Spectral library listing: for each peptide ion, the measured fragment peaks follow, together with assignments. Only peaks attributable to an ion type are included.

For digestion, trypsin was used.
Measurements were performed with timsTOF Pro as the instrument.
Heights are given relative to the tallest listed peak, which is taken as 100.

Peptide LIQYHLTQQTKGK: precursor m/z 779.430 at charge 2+
355.234(23) [b3];
433.268(47) [y4];
602.323(45) [y10++];
613.829(64) [b10++];
627.352(33) [a5];
655.351(68) [b5];
657.849(25) [y11-NH3++];
666.348(45) [y11++];
666.850(53) [y11++ M+1];
697.379(25) [b12-H2O++];
706.376(23) [b12++];
722.888(79) [y12++];
770.424(100) [parent-H2O++];
790.427(57) [y7];
869.477(32) [b7];
1040.568(80) [y9];
1203.637(40) [y10]
Estimated probability: 0.99

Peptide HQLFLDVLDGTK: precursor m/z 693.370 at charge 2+
249.099(27) [b2-NH3];
266.121(31) [b2];
305.174(25) [y3];
361.192(41) [b3-H2O];
379.206(27) [b3];
420.204(84) [y4];
526.270(46) [b4];
533.290(45) [y5];
615.832(52) [y11-H2O++];
632.351(100) [y6];
639.354(20) [b5];
684.359(28) [parent-H2O++];
684.865(50) [parent-NH3++];
730.358(19) [y7-NH3];
747.379(20) [y7];
754.383(47) [b6];
860.466(83) [y8];
1007.518(45) [y9];
1008.531(51) [y9 M+1];
1120.616(96) [y10];
1248.676(40) [y11]
Estimated probability: 0.99

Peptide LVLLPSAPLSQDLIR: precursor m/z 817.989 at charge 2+
326.240(79) [b3];
411.330(17) [a4];
439.327(19) [b4];
471.276(6) [y8++];
516.307(5) [y4];
589.812(5) [y11-H2O++];
590.328(5) [y11-NH3++];
598.829(84) [y11++];
644.362(6) [y5];
655.376(7) [y12++];
676.430(6) [b7-H2O];
694.436(9) [b7];
844.478(6) [y7];
941.526(41) [y8];
1099.604(12) [y10];
1196.654(100) [y11]
Estimated probability: 0.99